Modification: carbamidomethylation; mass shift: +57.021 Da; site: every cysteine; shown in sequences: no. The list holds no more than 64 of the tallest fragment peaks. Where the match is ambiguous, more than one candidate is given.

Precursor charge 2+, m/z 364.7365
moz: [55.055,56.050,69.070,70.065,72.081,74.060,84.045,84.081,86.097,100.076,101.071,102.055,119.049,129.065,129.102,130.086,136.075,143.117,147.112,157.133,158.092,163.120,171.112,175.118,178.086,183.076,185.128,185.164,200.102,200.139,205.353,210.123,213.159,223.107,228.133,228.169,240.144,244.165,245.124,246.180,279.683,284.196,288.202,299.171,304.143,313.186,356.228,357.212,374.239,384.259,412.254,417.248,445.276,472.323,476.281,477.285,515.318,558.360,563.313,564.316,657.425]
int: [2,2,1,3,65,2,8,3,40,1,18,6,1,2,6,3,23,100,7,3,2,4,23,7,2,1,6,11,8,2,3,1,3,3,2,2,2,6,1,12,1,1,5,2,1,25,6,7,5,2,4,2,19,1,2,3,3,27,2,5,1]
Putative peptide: AVLAQVK
Conf.: 99%
Mods: none
Formula: C33H61N9O9
Theoretical neutral mass: 727.4592 Da
Mass error: -1.1 ppm
Cleavages seen: 6 of 6
Neutral mass: 727.458 Da
Assigned peaks: 147.112: y1 | 246.180: y2 | 374.239: y3 | 445.276: y4 | 558.360: y5 | 279.683: y5^2 | 657.425: y6 | 171.112: b2 | 284.196: b3 | 129.102: y1-H2O | 130.086: y1-NH3 | 228.169: y2-H2O | 356.228: y3-H2O | 357.212: y3-NH3 | 143.117: a2 | 157.133: internal LA-CO | 185.128: internal LA | 185.164: internal VL-CO | 200.102: internal AQ | 200.139: internal QV-CO | 213.159: internal VL | 228.133: internal QV | 299.171: internal AQV | 313.186: internal LAQ | 412.254: internal VLAQ | 72.081: imm(V) | 84.045: imm(Q-NH3) | 84.081: imm(K-NH3) | 86.097: imm(L/I) | 101.071: imm(Q)

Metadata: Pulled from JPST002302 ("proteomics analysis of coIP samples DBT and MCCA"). Species of origin: Mus musculus. Experimental condition: genotype: wild type; treatment: IgG control pull-down. Proteolysis: trypsin. The fragmentation method was HCD, and the measurements were made on Q Exactive.